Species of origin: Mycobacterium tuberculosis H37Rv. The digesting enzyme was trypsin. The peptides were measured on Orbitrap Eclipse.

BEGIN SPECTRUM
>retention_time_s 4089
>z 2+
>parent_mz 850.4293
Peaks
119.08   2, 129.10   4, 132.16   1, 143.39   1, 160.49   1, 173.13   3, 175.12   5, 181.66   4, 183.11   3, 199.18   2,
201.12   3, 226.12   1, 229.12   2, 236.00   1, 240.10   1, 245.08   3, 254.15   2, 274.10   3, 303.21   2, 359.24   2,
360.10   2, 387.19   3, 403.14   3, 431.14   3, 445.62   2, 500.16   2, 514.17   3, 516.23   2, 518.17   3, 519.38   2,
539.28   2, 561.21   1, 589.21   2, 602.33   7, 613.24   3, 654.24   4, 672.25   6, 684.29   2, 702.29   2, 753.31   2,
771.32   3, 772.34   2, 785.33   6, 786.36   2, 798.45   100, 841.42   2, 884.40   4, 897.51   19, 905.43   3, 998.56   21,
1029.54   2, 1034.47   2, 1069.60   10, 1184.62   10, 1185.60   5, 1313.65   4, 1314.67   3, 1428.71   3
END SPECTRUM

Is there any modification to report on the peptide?
Modifications to report: none.

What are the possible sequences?
* ISADEDATVPVGGELAR | 99%

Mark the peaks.
* 173.13 = a(2)
* 175.12 = y(1)
* 183.11 = b(2)-H2O
* 201.12 = b(2)
* 245.08 = int. DE
* 254.15 = b(3)-H2O
* 274.10 = int. SAD
* 359.24 = y(3)
* 360.10 = int. DED
* 387.19 = b(4)
* 403.14 = int. SADE
* 431.14 = int. ADED
* 516.23 = b(5)
* 602.33 = y(6)
* 613.24 = b(6)-H2O
* 684.29 = b(7)-H2O
* 702.29 = b(7)
* 785.33 = b(8)-H2O
* 798.45 = y(8)
* 841.42 = precursor-H2O++
* 884.40 = b(9)-H2O
* 897.51 = y(9)
* 998.56 = y(10)
* 1069.60 = y(11)
* 1184.62 = y(12)
* 1428.71 = y(14)

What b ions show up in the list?
b2, b4, b5 and b7.

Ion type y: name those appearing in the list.
y1, y3, y6, y8, y9, y10, y11, y12 and y14.

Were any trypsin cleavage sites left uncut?
Zero.

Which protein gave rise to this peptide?
Dihydrolipoyllysine-residue acetyltransferase component of pyruvate dehydrogenase complex (dlaT, P9WIS7), residues 178 to 194.